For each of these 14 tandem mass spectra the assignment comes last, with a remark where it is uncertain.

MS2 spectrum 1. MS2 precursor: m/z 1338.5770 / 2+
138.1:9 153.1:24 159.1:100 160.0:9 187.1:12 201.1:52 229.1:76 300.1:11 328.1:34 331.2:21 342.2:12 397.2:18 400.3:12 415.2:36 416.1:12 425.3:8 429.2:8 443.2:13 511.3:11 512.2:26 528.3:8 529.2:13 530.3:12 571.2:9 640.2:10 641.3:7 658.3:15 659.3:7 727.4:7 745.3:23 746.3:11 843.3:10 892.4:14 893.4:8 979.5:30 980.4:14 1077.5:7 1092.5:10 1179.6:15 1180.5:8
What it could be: {"DLWPMVSPEDTQSLSFSEES[Phospho]PSK": 0.95}
Modifications: phosphorylation on S20 | Precursor mass error: +1.7 ppm | Bonds covered: 6 of 22
Explained peaks:
imm(W) 159.1
a2 201.1
b2 229.1
y3 331.2
b3-H2O 397.2
y4-H3PO4 400.3
b3 415.2
b3+i 416.1
b4 512.2
y5-H3PO4 529.2
y6-H3PO4 658.3
y6-H3PO4+i 659.3
y7-H3PO4 745.3
y7-H3PO4+i 746.3
y7 843.3
y8-H3PO4 892.4
y8-H3PO4+i 893.4
y9-H3PO4 979.5
y9-H3PO4+i 980.4
y9 1077.5
y10-H3PO4 1092.5
y11-H3PO4 1179.6
y11-H3PO4+i 1180.5

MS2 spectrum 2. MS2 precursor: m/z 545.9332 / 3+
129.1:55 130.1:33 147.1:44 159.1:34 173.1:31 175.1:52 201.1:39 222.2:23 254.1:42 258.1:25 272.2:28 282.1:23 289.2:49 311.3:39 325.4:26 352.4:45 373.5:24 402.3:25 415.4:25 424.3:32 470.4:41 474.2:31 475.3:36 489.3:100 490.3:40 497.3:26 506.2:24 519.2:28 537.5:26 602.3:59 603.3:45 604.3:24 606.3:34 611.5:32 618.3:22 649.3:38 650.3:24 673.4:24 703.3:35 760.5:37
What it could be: {"T[Phospho]PRPGSAESALSVQR": 0.70, "TPRPGS[Phospho]AESALSVQR": 0.25}
Same sequence; the site is what is uncertain.
Explained peaks, assuming the first:
y1 175.1
b7-H3PO4^2 325.4
y3 402.3
y4 489.3
y4+i 490.3
y5 602.3
b13-H3PO4^2 or b12^2 618.3
y6 673.4
y7 760.5

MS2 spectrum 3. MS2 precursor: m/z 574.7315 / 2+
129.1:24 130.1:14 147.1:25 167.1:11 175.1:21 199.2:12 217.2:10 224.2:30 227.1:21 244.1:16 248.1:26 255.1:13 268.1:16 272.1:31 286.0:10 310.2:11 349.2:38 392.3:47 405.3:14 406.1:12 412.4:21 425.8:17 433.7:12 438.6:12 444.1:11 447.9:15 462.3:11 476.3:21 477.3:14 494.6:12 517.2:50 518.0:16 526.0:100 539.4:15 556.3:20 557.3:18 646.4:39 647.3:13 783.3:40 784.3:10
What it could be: {"S[Phospho]PTHEMNPR": 0.85, "SPT[Phospho]HEMNPR": 0.10}
Same sequence; the site is what is uncertain.
Modifications: phosphorylation on S1 | Precursor mass error: +0.3 ppm | Bonds covered: 5 of 8
Explained peaks, assuming the first:
b2-H3PO4 167.1
y1 175.1
y2-NH3 255.1
b3-H3PO4 268.1
y2 272.1
y6^2 392.3
b4-H3PO4 405.3
b8-H3PO4^2 438.6
y4 517.2
precursor-H3PO4^2 526.0
y5 646.4
y5+i 647.3
y6 783.3
y6+i 784.3

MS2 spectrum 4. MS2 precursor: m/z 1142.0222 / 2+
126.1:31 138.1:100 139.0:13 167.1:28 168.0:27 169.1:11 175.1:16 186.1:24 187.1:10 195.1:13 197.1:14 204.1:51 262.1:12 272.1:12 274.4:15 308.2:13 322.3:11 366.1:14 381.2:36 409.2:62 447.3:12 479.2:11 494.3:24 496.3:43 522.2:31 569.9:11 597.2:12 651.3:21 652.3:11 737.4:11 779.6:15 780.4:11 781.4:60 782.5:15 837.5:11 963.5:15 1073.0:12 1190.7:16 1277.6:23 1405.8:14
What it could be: {"DVGHLEEGASGGLLS[Phospho]PSTPHSR": 0.98}
Modifications: phosphorylation on S15 | Precursor mass error: -1.3 ppm | Bonds covered: 11 of 21
Explained peaks:
y1 175.1
b2-H2O 197.1
y2 262.1
b3 272.1
a4 or y3-H2O 381.2
b4 409.2
y4-NH3 479.2
a5 494.3
y4 496.3
b5 522.2
y5 597.2
b6 651.3
b6+i 652.3
b7 780.4
y7 781.4
y7+i 782.5
b8 837.5
y9-H3PO4 963.5
y12-H3PO4 1190.7
y13-H3PO4 1277.6
y15-H3PO4 1405.8

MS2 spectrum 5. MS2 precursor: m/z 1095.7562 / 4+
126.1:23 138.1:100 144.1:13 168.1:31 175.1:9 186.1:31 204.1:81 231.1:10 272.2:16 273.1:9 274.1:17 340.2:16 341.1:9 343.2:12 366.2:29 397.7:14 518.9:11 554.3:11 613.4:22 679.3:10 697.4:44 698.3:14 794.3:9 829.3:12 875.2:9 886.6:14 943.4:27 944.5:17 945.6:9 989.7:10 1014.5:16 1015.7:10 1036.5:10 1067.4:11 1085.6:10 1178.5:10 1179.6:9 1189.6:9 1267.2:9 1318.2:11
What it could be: no confident match

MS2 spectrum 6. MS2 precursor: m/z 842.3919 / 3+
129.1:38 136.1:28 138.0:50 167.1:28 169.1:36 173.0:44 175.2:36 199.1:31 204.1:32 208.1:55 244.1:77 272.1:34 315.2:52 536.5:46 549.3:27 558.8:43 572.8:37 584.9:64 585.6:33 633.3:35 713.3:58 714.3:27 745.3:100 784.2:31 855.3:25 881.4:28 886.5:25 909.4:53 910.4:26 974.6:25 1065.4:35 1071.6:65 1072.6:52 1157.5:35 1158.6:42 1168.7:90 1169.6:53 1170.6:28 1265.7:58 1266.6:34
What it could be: {"HNESSTGPVSS[Phospho]PPPPGGPLTLSSSR": 0.70, "HNESSTGPVS[Phospho]SPPPPGGPLTLSSSR": 0.30}
Same sequence; the site is what is uncertain.
Explained peaks, assuming the first:
y1 175.2
y11^2 536.5
y5 549.3
y12^2 584.9
y13^2 633.3
b7 713.3
b7+i 714.3
a9 881.4
y19-H3PO4^2 886.5
b9 909.4
b9+i 910.4
y10 974.6
b11-H3PO4 1065.4
y11 1071.6
y11+i 1072.6
y12 1168.7
y12+i 1169.6
y13 1265.7
y13+i 1266.6

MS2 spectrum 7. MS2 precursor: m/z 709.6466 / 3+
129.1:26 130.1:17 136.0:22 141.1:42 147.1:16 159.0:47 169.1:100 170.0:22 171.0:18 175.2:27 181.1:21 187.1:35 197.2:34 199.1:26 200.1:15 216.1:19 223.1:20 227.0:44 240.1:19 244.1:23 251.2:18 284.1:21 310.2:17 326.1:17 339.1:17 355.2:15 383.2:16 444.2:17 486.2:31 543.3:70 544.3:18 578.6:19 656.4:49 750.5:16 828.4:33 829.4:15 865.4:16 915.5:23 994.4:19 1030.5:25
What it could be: not identified

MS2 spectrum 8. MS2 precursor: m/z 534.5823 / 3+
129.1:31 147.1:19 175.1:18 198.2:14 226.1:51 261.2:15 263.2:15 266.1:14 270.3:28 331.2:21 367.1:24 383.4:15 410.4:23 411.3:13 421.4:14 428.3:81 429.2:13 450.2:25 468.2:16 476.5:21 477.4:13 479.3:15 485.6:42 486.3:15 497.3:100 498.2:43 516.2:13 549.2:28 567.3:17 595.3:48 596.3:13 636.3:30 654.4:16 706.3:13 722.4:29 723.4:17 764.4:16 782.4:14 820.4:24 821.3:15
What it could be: {"GAHTTVSQPQPSPS[Phospho]K": 0.70, "GAHTTVSQPQPS[Phospho]PSK": 0.25}
Same sequence; the site is what is uncertain.
Explained peaks, assuming the first:
b2 129.1
y1 147.1
b3 266.1
b4 367.1
b5-H2O 450.2
b5 468.2
y5-H3PO4 497.3
b6-H2O 549.2
b6 567.3
y5 595.3
b7 654.4
y6-NH3 706.3
y7-H3PO4 722.4
b8 782.4
y7 820.4
y7+i 821.3

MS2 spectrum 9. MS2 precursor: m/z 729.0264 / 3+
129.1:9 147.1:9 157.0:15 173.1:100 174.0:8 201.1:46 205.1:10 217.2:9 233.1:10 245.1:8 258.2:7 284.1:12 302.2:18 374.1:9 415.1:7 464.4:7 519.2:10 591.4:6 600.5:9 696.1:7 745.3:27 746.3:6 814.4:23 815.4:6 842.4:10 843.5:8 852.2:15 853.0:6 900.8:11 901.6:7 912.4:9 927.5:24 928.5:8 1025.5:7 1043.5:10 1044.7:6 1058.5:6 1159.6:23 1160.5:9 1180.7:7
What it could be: not identified

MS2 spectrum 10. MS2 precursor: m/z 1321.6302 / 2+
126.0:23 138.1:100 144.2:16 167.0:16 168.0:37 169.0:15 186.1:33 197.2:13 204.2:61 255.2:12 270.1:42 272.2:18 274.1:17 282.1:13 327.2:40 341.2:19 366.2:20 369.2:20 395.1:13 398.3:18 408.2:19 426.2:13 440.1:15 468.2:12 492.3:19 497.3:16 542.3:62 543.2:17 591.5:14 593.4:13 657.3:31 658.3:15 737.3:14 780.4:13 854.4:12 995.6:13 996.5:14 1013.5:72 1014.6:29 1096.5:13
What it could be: not identified

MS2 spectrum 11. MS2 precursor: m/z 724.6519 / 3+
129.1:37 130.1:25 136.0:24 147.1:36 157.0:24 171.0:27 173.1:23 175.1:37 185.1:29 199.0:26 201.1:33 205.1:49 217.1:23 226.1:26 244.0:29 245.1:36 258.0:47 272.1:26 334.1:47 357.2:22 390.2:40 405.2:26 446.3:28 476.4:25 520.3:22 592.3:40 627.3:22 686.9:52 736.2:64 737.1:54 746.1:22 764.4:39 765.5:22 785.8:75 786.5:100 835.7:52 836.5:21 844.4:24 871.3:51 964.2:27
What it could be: unknown

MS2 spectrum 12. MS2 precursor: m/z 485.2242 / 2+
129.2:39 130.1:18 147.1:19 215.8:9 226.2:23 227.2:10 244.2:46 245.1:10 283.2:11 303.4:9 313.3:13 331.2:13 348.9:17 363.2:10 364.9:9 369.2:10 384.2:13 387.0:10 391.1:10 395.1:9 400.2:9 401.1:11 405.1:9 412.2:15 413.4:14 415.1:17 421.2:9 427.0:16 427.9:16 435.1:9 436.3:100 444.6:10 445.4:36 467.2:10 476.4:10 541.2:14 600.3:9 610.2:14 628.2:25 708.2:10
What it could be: {"RS[Phospho]SVESPK": 0.85, "RSS[Phospho]VESPK": 0.05, "RSSVES[Phospho]PK": 0.05}
Same sequence; the site is what is uncertain.
Modifications: phosphorylation on S2 | Precursor mass error: +1.1 ppm | Bonds covered: 3 of 7
Explained peaks, assuming the first:
a1 129.2
y1 147.1
b2-H3PO4 or y2-H2O 226.2
y2 244.2
b3-H3PO4 or y3-H2O 313.3
y3 331.2
b4-H3PO4 412.2
precursor-H3PO4^2 436.3
precursor-H2O^2 476.4
b5-H3PO4 or y5-H2O 541.2
b6-H3PO4 or y6-H2O 628.2
b6-H2O 708.2

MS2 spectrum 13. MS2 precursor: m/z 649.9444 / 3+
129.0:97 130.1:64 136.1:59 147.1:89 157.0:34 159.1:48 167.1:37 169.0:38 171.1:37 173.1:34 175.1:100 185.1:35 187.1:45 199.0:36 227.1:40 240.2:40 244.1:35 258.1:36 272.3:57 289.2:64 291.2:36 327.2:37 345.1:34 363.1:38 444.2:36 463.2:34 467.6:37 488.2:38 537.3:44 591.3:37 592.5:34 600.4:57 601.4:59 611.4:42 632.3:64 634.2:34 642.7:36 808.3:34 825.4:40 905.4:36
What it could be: not identified

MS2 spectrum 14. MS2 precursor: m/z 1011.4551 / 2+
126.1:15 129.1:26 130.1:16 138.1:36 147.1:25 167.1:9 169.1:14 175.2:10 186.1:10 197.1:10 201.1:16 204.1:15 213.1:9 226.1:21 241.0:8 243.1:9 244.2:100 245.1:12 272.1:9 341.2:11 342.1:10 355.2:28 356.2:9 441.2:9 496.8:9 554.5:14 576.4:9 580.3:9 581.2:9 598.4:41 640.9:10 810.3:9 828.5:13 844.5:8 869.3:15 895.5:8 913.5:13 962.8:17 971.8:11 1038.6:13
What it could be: {"EQTRT[Phospho]PDEVLEAEAEPK": 0.80, "EQT[Phospho]RTPDEVLEAEAEPK": 0.10}
Same sequence; the site is what is uncertain.
Explained peaks, assuming the first:
y1-H2O 129.1
y1 147.1
y2-H2O 226.1
b2-NH3 241.0
y2 244.2
b3-H2O 341.2
y3-H2O 355.2
y3-H2O+i 356.2
b10-H3PO4^2 576.4
b5-H3PO4 598.4
b11-H3PO4^2 640.9
b7-H3PO4 810.3
y8-NH3 869.3
b9-H3PO4 1038.6

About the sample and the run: The biological material was derived from Mus musculus. Spectrometer: Orbitrap Fusion Lumos. The fragment scans are low resolution (about ±0.5 m/z).